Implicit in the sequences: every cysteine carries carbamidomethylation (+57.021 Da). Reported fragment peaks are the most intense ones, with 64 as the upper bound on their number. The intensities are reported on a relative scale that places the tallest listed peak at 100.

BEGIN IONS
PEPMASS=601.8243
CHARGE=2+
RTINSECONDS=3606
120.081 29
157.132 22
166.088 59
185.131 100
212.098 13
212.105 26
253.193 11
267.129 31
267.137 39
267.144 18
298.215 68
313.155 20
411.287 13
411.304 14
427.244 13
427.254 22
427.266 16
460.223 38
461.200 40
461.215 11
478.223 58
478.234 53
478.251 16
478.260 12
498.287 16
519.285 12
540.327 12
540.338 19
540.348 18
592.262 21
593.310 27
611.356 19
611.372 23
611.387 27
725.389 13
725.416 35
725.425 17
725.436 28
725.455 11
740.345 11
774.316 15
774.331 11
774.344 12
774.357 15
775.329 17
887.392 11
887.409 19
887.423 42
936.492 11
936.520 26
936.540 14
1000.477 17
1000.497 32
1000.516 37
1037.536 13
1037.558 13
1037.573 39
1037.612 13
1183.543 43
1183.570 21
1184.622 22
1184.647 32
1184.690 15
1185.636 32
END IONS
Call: IAILEANPNTF, firm, 99%
Modifications: none
Elemental formula: C55H87N13O17
Precursor mass error: -0.2 ppm
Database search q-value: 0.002
Precursor neutral mass: 1201.634 Da
Specificity: one end was not made by the enzyme
Order not shown by the fragments: I1-A2, P8-N9
Explained peaks: 166.088 y1, 267.137 y2, 478.234 y4, 592.262 y5, 185.131 b2, 298.215 b3, 411.304 b4, 540.338 b5, 611.372 b6, 725.416 b7, 936.520 b9, 1037.558 b10, 460.223 y4-H2O, 461.200 y4-NH3, 774.344 y7-H2O, 775.329 y7-NH3, 887.423 y8-H2O, 1000.516 y9-H2O, 157.132 a2, 593.310 precursor-NH3^2, 212.105 int NP, 313.155 int PNT, 120.081 imm(F)

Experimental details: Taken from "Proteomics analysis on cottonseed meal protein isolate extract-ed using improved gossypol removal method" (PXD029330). The sample comes from Gossypium hirsutum. The study developed an alkaline extraction with an acidified ethanol gossypol-removal step to make a cottonseed meal protein isolate fit for human food. Label-free shotgun proteomics compared the isolate before and after gossypol removal, with three biological replicates each. Digestibility fractions from an in vitro pepsin and trypsin/chymotrypsin assay were also profiled. Sample conditions: material: cottonseed meal protein isolate; treatment: gossypol removal (phosphoric acid in ethanol). Enzyme used for proteolysis: trypsin. MS used: TripleTOF 6600.